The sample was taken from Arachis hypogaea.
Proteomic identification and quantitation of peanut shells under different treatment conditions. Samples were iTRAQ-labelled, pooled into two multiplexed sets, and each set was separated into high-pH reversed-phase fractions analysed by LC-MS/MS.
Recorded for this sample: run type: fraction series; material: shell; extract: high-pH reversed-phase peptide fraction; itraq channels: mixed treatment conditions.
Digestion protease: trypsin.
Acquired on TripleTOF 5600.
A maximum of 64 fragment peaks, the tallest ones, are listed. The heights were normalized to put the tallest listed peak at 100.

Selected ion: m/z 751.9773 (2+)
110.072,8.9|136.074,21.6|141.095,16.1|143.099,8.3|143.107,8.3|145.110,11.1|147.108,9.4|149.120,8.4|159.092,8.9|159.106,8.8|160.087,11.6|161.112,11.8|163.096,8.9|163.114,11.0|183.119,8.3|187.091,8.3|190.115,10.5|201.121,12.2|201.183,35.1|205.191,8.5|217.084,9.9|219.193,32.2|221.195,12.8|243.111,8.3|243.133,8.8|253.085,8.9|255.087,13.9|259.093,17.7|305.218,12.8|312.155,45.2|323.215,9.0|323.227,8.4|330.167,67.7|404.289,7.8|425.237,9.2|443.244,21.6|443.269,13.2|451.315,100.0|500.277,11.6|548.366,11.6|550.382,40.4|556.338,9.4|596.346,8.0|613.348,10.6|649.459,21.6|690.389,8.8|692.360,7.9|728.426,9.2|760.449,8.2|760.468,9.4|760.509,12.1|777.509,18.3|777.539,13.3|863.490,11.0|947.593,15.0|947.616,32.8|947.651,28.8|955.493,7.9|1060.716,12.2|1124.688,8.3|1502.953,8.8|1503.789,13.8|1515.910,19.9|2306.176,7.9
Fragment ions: [(201.121, "b2"), (312.155, "b3-H2O"), (330.167, "b3"), (425.237, "b4-H2O"), (443.244, "b4"), (451.315, "y1"), (550.382, "y2"), (556.338, "b5"), (613.348, "b6"), (649.459, "y3"), (760.468, "y4-NH3"), (777.509, "y4"), (947.616, "y6"), (1060.716, "y7")]
Match: LSELIGIQVVK[+304.2054] (0.99)
Elemental formula: C62[13C]7H123N16[15N]O19; Error: +0.9 ppm; Share of listed intensity explained: 41%; Bonds covered: 9 of 10; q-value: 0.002; Measured neutral mass: 1501.940 Da; Order not fixed by the main ion series: L1-S2